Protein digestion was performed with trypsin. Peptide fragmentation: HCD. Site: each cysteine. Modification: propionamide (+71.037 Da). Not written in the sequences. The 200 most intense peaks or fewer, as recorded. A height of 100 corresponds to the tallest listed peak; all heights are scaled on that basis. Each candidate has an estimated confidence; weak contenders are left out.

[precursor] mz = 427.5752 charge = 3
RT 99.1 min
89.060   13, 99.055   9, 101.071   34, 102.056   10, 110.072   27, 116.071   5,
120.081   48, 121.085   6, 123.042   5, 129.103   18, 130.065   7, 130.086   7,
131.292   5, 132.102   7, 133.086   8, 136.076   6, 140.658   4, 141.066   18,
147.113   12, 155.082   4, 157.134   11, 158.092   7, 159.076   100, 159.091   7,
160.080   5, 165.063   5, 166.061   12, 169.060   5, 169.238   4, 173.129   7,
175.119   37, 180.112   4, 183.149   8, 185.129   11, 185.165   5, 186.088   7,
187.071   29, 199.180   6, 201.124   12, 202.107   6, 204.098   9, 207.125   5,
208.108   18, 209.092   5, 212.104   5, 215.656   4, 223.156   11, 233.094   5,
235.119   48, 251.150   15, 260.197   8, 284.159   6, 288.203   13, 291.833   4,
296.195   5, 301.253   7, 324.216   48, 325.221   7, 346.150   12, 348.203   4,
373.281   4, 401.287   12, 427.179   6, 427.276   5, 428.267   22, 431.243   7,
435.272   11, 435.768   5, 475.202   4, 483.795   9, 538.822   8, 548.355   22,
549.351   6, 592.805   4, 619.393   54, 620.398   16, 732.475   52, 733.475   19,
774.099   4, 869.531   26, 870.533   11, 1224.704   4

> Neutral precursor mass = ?
The expression (m/z − 1.00728) × 3 evaluates to 1279.704 Da.

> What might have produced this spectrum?
DAQPHLAFLLR
Est. probability: 99%

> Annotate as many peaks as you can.
ion	m/z
y1	175.119
y2	288.203
y3	401.287
y4	548.355
y5	619.393
y6	732.475
y7	869.531
y7²⁺	435.272
y8²⁺	483.795
b2	187.071
y1-NH3	158.092
b2-H2O	169.060
a2	159.076
int. LA-CO	157.134
int. LA	185.129
int. PH-CO	207.125
int. HL-CO	223.156
int. PH	235.119
int. HL	251.150
int. PHL	348.203
Q immonium	101.071
H immonium	110.072
F immonium	120.081
F immonium isotope	121.085
a2 isotope	160.080
y5 isotope	620.398
y6 isotope	733.475
y7 isotope	870.533